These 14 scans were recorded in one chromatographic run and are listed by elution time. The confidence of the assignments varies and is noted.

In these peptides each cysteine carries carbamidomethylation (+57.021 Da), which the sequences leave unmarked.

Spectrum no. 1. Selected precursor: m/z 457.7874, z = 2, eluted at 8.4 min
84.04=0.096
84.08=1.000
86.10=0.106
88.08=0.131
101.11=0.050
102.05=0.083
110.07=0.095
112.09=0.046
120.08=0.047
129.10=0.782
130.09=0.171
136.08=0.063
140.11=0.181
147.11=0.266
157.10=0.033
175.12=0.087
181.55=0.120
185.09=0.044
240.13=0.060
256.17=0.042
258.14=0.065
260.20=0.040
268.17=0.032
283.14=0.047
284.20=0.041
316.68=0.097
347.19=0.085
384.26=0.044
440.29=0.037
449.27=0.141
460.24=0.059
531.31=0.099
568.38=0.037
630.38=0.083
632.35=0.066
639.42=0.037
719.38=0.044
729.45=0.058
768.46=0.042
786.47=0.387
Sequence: KGVVK(prop)AEK, 90%
Bonds covered: 7 of 7
Observed mass: 913.560 Da
What each peak is:
  147.11 y1+
  347.19 y3+
  531.31 y4+
  630.38 y5+
  729.45 y6+
  786.47 y7+
  384.26 b4+
  568.38 b5+
  639.42 b6+
  768.46 b7+
  129.10 y1-H2O+
  130.09 y1-NH3+
  258.14 y2-H2O+
  268.17 b3-NH3+
  101.11 a1+
  449.27 precursor-NH3++
  256.17 int GVV
  440.29 int GVVK(prop)
  84.04 E-H2O immonium
  84.08 K-NH3 immonium
  102.05 E immonium

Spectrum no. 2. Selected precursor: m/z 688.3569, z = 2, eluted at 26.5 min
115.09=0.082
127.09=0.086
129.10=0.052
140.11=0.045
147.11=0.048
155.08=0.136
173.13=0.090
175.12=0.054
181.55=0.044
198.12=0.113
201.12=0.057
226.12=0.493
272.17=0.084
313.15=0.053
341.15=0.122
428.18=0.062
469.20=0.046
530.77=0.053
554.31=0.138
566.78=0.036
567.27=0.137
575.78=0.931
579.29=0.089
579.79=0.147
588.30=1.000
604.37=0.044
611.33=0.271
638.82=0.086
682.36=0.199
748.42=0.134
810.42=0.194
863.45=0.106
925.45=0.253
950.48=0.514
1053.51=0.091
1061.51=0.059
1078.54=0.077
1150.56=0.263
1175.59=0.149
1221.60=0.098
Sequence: VTPQSDGSSSK(prop)VK, 85%
Bonds covered: 8 of 12
Observed mass: 1374.699 Da
What each peak is:
  147.11 y1+
  604.37 y5+
  748.42 y7+
  863.45 y8+
  950.48 y9+
  1078.54 y10+
  1175.59 y11+
  588.30 y11++
  638.82 y12++
  201.12 b2+
  129.10 y1-H2O+
  1061.51 y10-NH3+
  530.77 y10-H2O++
  579.29 y11-H2O++
  579.79 y11-NH3++
  173.13 a2+
  313.15 int PQS
  428.18 int PQSD

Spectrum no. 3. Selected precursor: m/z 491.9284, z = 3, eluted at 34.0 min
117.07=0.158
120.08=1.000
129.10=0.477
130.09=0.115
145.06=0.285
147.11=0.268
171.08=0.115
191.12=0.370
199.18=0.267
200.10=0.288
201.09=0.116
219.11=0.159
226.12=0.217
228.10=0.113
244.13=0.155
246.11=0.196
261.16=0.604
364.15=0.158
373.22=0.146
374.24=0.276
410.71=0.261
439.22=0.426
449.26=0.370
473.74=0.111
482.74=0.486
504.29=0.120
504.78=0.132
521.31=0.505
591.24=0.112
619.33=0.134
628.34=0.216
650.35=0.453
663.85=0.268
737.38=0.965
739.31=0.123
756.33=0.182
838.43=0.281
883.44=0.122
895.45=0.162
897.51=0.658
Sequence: FAETQPK(prop)KDTPR, 25%; FAETQPKK(prop)DTPR, 10%
Observed mass: 1472.763 Da
What each peak is under the best match:
  373.22 y3+
  897.51 y7+
  449.26 y7++
  628.34 y10++
  663.85 y11++
  219.11 b2+
  504.29 y8-H2O++
  504.78 y8-NH3++
  619.33 y10-H2O++
  191.12 a2+
  120.08 F immonium

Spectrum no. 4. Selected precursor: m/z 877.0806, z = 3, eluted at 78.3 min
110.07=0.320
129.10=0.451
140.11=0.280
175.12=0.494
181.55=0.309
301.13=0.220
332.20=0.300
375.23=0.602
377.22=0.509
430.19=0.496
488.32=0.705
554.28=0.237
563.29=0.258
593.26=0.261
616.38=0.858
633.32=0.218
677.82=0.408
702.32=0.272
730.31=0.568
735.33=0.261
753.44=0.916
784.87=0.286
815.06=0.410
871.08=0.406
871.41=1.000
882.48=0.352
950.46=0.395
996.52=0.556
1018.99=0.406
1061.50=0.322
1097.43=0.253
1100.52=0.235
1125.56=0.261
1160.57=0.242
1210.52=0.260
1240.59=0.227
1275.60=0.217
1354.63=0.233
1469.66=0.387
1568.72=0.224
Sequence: ADKDYHFK(prop)VDNDENEHQLSLR, 85%
Bonds covered: 16 of 20
Observed mass: 2628.220 Da
What each peak is:
  175.12 y1+
  375.23 y3+
  488.32 y4+
  616.38 y5+
  753.44 y6+
  377.22 y6++
  882.48 y7+
  996.52 y8+
  1125.56 y9+
  563.29 y9++
  1240.59 y10+
  1354.63 y11+
  677.82 y11++
  1469.66 y12+
  735.33 y12++
  1568.72 y13+
  784.87 y13++
  950.46 y15++
  1018.99 y16++
  1100.52 y17++
  815.06 y19+++
  430.19 b4+
  593.26 b5+
  730.31 b6+
  1061.50 b8+
  1160.57 b9+
  1275.60 b10+
  554.28 y9-H2O++
  702.32 a6+
  871.08 precursor-H2O+++
  871.41 precursor-NH3+++
  301.13 int YH
  332.20 int FK(prop)
  110.07 H immonium

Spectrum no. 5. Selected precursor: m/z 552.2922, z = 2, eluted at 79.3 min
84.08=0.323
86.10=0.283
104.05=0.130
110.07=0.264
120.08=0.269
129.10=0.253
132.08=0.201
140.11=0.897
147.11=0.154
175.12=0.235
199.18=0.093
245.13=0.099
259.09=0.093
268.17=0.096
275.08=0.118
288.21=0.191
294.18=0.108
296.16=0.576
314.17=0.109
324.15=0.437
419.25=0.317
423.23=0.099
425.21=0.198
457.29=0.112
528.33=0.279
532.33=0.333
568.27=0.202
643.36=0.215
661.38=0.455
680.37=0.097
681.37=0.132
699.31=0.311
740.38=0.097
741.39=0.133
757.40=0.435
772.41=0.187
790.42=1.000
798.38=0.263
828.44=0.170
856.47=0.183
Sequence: EK(prop)EELMLR, 90%
Bonds covered: 6 of 7
Observed mass: 1102.570 Da
What each peak is:
  175.12 y1+
  288.21 y2+
  419.25 y3+
  532.33 y4+
  661.38 y5+
  790.42 y6+
  314.17 b2+
  643.36 y5-H2O+
  772.41 y6-H2O+
  296.16 b2-H2O+
  425.21 b3-H2O+
  798.38 b6-H2O+
  259.09 int EE
  86.10 L/I immonium
  104.05 M immonium

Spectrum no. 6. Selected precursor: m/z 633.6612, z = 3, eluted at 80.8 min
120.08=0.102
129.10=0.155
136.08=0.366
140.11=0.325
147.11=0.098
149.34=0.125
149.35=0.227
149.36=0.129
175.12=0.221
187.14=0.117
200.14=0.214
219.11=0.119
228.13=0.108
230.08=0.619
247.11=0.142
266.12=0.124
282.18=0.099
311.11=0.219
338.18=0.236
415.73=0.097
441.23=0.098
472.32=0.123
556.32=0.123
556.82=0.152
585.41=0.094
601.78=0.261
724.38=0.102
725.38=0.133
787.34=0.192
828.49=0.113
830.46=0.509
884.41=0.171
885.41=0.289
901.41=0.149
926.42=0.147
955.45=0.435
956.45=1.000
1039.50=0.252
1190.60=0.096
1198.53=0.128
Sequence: GHAAFTSDPK(prop)PTIEVSGK as its M+1 isotope, 40%
Observed mass: 1897.962 Da (M+1 peak)
What each peak is:
  147.11 y1+
  830.46 y8+
  415.73 y8++
  556.32 y10++
  266.12 b3+
  787.34 b8+
  129.10 y1-H2O+
  120.08 F immonium
  556.82 y10++ isotope

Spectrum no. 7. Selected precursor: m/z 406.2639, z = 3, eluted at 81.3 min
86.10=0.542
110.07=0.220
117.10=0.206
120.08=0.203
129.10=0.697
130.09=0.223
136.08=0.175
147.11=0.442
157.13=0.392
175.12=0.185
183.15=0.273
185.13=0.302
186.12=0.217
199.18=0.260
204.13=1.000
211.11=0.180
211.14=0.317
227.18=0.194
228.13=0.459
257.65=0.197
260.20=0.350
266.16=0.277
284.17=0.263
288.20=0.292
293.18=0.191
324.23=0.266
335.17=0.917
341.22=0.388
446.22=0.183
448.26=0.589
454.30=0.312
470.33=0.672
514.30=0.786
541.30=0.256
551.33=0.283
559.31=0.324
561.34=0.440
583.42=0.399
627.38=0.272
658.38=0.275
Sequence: VK(prop)GLVLGPIHK, 80%
Observed mass: 1215.770 Da
What each peak is:
  147.11 y1+
  284.17 y2+
  551.33 y5+
  341.22 b3+
  454.30 b4+
  129.10 y1-H2O+
  130.09 y1-NH3+
  266.16 y2-H2O+
  86.10 L/I immonium
  110.07 H immonium

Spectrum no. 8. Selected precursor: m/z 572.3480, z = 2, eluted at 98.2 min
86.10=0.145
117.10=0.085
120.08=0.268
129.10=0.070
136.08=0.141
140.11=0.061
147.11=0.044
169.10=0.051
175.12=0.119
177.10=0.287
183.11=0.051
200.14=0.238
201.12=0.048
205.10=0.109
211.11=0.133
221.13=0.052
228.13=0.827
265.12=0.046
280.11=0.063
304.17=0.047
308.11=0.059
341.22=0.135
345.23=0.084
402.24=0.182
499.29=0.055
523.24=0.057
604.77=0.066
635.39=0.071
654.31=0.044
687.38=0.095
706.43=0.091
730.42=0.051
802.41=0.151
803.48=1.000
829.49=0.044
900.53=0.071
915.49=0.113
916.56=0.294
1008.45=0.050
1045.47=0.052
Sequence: VQLPAYLK(prop)R, 90%
Bonds covered: 5 of 8
Observed mass: 1142.681 Da
What each peak is:
  175.12 y1+
  635.39 y4+
  706.43 y5+
  803.48 y6+
  402.24 y6++
  916.56 y7+
  228.13 b2+
  341.22 b3+
  211.11 b2-NH3+
  200.14 a2+
  169.10 int PA
  86.10 L/I immonium
  136.08 Y immonium

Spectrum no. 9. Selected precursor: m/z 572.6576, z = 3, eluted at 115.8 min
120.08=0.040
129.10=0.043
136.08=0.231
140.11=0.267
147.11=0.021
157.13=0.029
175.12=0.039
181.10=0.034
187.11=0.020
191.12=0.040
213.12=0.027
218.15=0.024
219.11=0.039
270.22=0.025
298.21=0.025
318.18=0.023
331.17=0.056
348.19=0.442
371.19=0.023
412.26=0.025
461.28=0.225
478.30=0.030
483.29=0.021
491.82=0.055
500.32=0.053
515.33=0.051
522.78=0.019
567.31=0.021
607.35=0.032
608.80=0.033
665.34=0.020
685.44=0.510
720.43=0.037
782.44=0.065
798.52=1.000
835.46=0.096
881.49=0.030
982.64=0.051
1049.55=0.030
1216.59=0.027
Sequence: KSPVAK(prop)DVDLEFLAK, 90%
Bonds covered: 10 of 14
Observed mass: 1714.951 Da
What each peak is:
  147.11 y1+
  218.15 y2+
  478.30 y4+
  607.35 y5+
  720.43 y6+
  835.46 y7+
  1049.55 y9+
  412.26 b4+
  483.29 b5+
  782.44 b7+
  129.10 y1-H2O+
  461.28 y4-NH3+
  120.08 F immonium

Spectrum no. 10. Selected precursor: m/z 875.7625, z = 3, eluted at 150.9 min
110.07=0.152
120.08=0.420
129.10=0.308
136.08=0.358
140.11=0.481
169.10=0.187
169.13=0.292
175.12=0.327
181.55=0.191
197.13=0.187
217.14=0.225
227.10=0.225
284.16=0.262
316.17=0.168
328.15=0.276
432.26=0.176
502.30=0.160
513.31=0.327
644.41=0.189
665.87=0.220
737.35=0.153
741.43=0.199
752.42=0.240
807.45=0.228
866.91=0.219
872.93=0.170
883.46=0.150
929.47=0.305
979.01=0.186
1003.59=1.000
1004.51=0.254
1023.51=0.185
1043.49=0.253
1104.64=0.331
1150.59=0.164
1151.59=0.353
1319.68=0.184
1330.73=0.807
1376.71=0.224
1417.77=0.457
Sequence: ESMCSTPAFPVSPETPYVK(prop)TALR as its M+1 isotope, 40%
Observed mass: 2624.266 Da (M+1 peak)
What each peak is:
  175.12 y1+
  644.41 y5+
  1003.59 y8+
  502.30 y8++
  1104.64 y9+
  1330.73 y11+
  665.87 y11++
  1417.77 y12+
  807.45 y14++
  169.10 int PA
  169.13 int PV-CO
  197.13 int PV
  227.10 int PE
  284.16 int PVS
  316.17 int PAF
  328.15 int PET
  120.08 F immonium
  136.08 Y immonium

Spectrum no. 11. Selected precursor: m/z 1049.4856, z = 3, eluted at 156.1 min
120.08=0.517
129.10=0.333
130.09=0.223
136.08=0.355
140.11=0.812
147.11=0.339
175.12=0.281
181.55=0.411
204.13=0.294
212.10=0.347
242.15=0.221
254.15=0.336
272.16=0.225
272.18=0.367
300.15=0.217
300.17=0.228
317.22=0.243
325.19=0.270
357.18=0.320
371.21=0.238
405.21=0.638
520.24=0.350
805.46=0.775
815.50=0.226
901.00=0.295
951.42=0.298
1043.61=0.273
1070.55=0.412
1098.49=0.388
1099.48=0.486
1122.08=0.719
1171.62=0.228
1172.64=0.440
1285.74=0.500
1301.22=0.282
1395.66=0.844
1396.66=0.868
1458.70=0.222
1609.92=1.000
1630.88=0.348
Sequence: LECGGGPWGN(deam)KGYFVQPTVFSNVTDEMR, 25%; LECGGGPWGNKGYFVQPTVFSNVTDEMR as its M+1 isotope, 20%
Observed mass: 3145.435 Da
What each peak is under the best match:
  175.12 y1+
  951.42 y8+
  1098.49 y9+
  1395.66 y12+
  120.08 F immonium
  136.08 Y immonium
  1099.48 y9+ isotope
  1396.66 y12+ isotope

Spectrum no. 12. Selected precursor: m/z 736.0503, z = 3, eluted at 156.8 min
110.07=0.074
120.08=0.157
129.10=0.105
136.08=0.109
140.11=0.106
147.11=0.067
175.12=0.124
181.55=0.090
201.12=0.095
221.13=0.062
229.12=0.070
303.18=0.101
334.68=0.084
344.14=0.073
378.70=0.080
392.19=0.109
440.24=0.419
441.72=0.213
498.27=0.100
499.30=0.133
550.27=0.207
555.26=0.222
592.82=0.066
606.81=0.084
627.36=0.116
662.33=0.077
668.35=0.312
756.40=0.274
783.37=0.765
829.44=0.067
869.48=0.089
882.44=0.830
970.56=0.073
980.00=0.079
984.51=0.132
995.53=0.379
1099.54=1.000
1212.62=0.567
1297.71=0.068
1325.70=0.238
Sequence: no reliable match
Observed mass: 2205.129 Da

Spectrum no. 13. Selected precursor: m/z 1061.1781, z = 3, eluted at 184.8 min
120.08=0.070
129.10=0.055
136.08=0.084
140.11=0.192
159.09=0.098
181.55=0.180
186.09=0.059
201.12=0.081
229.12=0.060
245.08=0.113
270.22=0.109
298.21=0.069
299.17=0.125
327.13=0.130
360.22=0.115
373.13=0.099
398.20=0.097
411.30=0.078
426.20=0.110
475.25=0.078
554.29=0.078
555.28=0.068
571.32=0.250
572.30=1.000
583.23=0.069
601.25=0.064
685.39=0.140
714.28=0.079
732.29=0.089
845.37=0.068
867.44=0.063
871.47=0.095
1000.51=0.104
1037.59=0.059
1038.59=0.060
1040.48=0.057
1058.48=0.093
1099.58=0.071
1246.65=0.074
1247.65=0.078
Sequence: EVDEQMLNVQNK(prop)NSSYFVEWIPN(deam)NVK, 35%
Observed mass: 3180.512 Da
What each peak is:
  360.22 y3+
  475.25 y4+
  572.30 y5+
  685.39 y6+
  871.47 y7+
  1000.51 y8+
  1099.58 y9+
  1246.65 y10+
  229.12 b2+
  601.25 b5+
  732.29 b6+
  845.37 b7+
  1058.48 b9+
  129.10 y1-H2O+
  555.28 y5-NH3+
  583.23 b5-H2O+
  714.28 b6-H2O+
  201.12 a2+
  245.08 int DE
  299.17 int NK(prop)
  327.13 int PN(deam)N
  373.13 int DEQ
  426.20 int PN(deam)NV
  120.08 F immonium
  136.08 Y immonium
  159.09 W immonium
  1247.65 y10+ isotope

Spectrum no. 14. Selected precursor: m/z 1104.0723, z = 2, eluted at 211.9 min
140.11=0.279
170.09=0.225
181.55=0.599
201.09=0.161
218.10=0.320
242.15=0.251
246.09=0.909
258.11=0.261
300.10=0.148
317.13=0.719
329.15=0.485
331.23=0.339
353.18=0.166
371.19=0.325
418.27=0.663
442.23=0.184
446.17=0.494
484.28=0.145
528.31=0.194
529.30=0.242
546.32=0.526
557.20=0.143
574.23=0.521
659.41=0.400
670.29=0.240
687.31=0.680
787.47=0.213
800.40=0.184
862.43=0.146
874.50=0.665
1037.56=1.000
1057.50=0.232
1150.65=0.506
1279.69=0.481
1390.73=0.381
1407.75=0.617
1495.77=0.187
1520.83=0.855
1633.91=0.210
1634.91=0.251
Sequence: NMAEQIIQEIYSQIQSK(prop)K, 90%
Bonds covered: 15 of 17
Observed mass: 2206.130 Da
What each peak is:
  331.23 y2+
  418.27 y3+
  546.32 y4+
  659.41 y5+
  787.47 y6+
  874.50 y7+
  1037.56 y8+
  1150.65 y9+
  1279.69 y10+
  1407.75 y11+
  1520.83 y12+
  1633.91 y13+
  246.09 b2+
  317.13 b3+
  446.17 b4+
  574.23 b5+
  687.31 b6+
  800.40 b7+
  1057.50 b9+
  528.31 y4-H2O+
  529.30 y4-NH3+
  1390.73 y11-NH3+
  300.10 b3-NH3+
  557.20 b5-NH3+
  670.29 b6-NH3+
  218.10 a2+
  201.09 int AE
  242.15 int QI
  258.11 int EQ
  329.15 int AEQ
  353.18 int EQI-H2O
  371.19 int EQI
  442.23 int AEQI
  484.28 int EQII
  1634.91 y13+ isotope

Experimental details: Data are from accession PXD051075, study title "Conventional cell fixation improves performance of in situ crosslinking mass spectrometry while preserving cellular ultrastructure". The study covers Escherichia coli and Homo sapiens. Conditions of this sample: strain: A549; material: cells; treatment: no fixation; dose: 1 mM labeling reagent; time: 30 min labeling; medium: Ham's F-12K with 10% FBS. Digestion of the proteins employed trypsin. Fragment spectra were generated by HCD and measured on Orbitrap Eclipse.